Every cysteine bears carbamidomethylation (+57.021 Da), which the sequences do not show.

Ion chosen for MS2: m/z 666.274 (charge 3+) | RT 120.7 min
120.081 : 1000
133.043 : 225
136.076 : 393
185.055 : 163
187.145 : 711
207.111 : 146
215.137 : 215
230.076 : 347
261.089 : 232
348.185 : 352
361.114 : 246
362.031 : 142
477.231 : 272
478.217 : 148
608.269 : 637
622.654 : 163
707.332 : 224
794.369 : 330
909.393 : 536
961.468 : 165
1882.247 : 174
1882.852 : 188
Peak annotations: 348.185 y3, 477.231 y4, 608.269 y5, 707.332 y6, 794.369 y7, 909.393 y8, 230.076 b2, 361.114 b3, 261.089 internal-ME, 120.081 Imm-F, 133.043 Imm-C(cam), 136.076 Imm-Y
Call: NDMSYFGCLDSVMENSK
Confidence: 0.99
Mods: only the fixed ones
Molecular formula: C82H125N21O31S3
Calculated mass: 1995.8012 Da
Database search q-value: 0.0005
From protein: Talin-1 (TLN1, Q9Y490)
Species: Homo sapiens
Termini: one end was not made by the enzyme

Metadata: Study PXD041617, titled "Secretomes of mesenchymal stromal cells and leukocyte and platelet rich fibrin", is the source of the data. Species: Homo sapiens. The enzyme used for digestion was trypsin. Recorded with HCD fragmentation (instrument: LTQ Orbitrap Elite).